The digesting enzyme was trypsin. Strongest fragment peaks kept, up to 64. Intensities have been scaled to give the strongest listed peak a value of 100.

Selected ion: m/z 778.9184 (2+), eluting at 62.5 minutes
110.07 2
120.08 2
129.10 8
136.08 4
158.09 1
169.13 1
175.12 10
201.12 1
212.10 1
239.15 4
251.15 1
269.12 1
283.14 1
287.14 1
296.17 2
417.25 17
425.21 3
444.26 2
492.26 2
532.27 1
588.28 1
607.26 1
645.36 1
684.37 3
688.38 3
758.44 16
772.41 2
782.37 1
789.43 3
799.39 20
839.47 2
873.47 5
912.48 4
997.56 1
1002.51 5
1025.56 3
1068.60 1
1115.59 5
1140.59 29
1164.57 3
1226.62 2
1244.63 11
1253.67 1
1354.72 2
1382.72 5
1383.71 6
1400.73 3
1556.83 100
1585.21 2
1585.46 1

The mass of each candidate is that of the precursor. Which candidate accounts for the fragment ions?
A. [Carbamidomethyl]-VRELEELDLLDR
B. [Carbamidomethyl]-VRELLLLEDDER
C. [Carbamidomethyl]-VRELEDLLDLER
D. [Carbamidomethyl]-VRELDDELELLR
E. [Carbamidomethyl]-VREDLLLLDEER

Choice C ([Carbamidomethyl]-VRELEDLLDLER).

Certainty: 85%
Fragment matches: 1556.83 parent, 1140.59 b9, 799.39 b6, 417.25 y3, 758.44 y6, 1244.63 y10, 175.12 y1, 129.10 a1, 1383.71 y11-NH3, 1115.59 y9, 873.47 y7, 1382.72 b11, 1002.51 y8, 912.48 b7, 1400.73 y11, 1025.56 b8, 684.37 b5, 425.21 b3-NH3, 1354.72 a11, 1226.62 y10-H2O, 296.17 b2-NH3, 997.56 a8, 645.36 y5, 158.09 y1-NH3, 782.37 b6-NH3, 287.14 y2-NH3, 532.27 y4, 1253.67 b10